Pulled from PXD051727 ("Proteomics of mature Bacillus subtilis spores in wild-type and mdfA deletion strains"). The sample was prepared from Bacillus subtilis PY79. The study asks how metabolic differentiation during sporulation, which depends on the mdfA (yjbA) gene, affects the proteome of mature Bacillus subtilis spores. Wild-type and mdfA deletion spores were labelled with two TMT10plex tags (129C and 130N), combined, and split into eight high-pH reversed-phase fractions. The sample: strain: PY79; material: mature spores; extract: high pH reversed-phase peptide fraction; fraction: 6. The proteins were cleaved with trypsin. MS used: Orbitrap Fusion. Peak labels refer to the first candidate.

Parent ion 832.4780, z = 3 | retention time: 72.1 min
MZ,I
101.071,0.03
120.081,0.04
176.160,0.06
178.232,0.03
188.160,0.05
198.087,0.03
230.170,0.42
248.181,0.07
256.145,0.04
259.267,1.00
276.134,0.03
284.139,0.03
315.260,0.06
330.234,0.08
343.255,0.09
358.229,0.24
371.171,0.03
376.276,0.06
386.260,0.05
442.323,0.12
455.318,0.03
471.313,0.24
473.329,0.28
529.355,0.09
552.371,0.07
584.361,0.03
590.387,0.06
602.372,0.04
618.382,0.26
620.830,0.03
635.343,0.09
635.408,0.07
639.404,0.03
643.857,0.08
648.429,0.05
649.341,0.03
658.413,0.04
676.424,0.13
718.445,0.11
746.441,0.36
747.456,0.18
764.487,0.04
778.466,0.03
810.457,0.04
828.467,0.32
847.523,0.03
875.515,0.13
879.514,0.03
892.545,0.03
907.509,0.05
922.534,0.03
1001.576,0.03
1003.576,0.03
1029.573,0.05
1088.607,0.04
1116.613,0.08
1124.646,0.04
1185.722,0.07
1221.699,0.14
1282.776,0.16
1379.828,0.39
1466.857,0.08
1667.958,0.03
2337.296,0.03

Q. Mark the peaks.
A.
| m/z | ion |
|---|---|
| 376.276 | y1 +K(tmt) |
| 473.329 | y2 +P |
| 602.372 | y3 +E |
| 828.467 | y5 +PE |
| 1185.722 | y6 +K(tmt) |
| 1282.776 | y7 +P |
| 1379.828 | y8 +P |
| 1466.857 | y9 +S |
| 358.229 | b1 +(tmt)-Q |
| 471.313 | b2 +L |
| 618.382 | b3 +F |
| 746.441 | b4 +Q |
| 1029.573 | b6 +PW |
| 1116.613 | b7 +S |
| 1667.958 | b10 +PPK(tmt) |
| 455.318 | y2-H2O |
| 584.361 | y3-H2O |
| 810.457 | y5-H2O |
| 330.234 | a1 |
| 590.387 | a3 |
| 718.445 | a4 |
| 1001.576 | a6 |
| 1088.607 | a7 |
| 256.145 | internal PW-CO |
| 276.134 | internal FQ |
| 284.139 | internal PW |
| 371.171 | internal PWS |
| 552.371 | internal PPK(tmt) |
| 639.404 | internal SPPK(tmt) |
| 778.466 | internal PPK(tmt)PE |
| 907.509 | internal PPK(tmt)PEE |
| 922.534 | internal PWSPPK(tmt) |
| 101.071 | immonium Q |
| 120.081 | immonium F |
| 230.170 | intact tag |

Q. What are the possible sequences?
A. {"(tmt)-QLFQPWSPPK(tmt)PEEPK(tmt)": "very high, 99%"}

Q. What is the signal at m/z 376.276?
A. The peak at m/z 376.276 is assigned to y1, which represents the last residue (K), charge 1+.